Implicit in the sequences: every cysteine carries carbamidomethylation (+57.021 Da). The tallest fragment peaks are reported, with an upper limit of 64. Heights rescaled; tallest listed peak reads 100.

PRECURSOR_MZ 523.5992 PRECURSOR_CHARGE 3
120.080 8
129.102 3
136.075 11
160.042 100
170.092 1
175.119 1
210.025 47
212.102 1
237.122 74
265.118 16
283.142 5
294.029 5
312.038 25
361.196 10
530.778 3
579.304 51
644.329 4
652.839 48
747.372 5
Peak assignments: 175.119 y1 +R, 361.196 y2 +W, 747.372 y5 +KEE, 530.778 y8^2 +NAK, 579.304 y9^2 +P, 652.839 y10^2 +F, 265.118 b2 +TY, 644.329 y10-NH3^2, 237.122 a2, 212.102 internal-PN, 283.142 internal-PNA, 120.080 immonium F, 136.075 immonium Y
First choice: TYFPNAKKEEWR
Certainty: 99%
Modified residues: none
Elemental formula: C73H105N19O20
Calculated mass: 1567.7783 Da
Share of listed intensity explained: 57%
Protein match: Probable malate:quinone oxidoreductase 2 (mqo2, Q88NF9)
Protein positions: 382-393
Taxon: Pseudomonas putida
Residues the ladder does not order: T1-Y2, N5-K7, K8-E10

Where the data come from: The sample analysed here came from Pseudomonas putida KT2440. Proteins were cut into peptides with trypsin. Instrument for these spectra: LTQ Orbitrap XL.